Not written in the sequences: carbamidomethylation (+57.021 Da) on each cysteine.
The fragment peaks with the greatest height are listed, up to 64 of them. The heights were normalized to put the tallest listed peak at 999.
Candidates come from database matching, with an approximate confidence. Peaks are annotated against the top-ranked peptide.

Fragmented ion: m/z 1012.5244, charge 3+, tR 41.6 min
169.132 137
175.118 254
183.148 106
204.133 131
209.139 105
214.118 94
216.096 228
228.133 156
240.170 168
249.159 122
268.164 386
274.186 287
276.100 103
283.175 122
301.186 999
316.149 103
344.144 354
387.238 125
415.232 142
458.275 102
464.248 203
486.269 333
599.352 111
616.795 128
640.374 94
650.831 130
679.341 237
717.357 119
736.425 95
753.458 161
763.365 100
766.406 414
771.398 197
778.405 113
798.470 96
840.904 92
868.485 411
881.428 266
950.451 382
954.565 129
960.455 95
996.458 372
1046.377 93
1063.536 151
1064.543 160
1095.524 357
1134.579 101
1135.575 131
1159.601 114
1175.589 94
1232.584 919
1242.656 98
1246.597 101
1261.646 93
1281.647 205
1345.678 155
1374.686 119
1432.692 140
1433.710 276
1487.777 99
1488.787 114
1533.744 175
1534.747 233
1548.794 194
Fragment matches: y2 at 204.133, y3 at 301.186, y4 at 464.248, y6 at 679.341, y7 at 778.405, y9 at 950.451, y10 at 1063.536, y11 at 1134.579, y12 at 1281.647, y15 at 1548.794, b6 at 640.374, b7 at 753.458, b8 at 868.485, b10 at 1159.601, b12 at 1374.686, b13 at 1487.777, y3-H2O at 283.175, b7-NH3 at 736.425, IPG internal at 268.164, PGIF internal at 415.232, PGIFA internal at 486.269, PGIFAI internal at 599.352, y10 M+1 at 1064.543, y11 M+1 at 1135.575, b13 M+1 at 1488.787
Best match: IKVNNALDYQTNIPGIFAIGDVNTYPGK
Assignment confidence: almost certain, 99%
Formula: C138H215N35O42; Calculated mass: 3034.5764 Da; Precursor mass error: -8.2 ppm; Share of listed intensity explained: 42%; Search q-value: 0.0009; Protein: Ferredoxin--NADP reductase (Fjoh_1507, A5FJT9); Protein positions: 266-293; Organism: Flavobacterium johnsoniae; Measured neutral mass: 3034.551 Da; Cleavage: one end was not made by the enzyme; Order not shown by the fragments: I1-A6, Y9-Q10, T11-N12, P14-I16, G20-D21, N23-T24, G27-K28

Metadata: In terms of species, the sample is from Flavobacterium johnsoniae UW101. Sample details: strain: UW101; material: soluble fraction; extract: SDS-PAGE gel bands, trypsin digest. The digesting enzyme was trypsin. The instrument in this experiment was Orbitrap Fusion Lumos.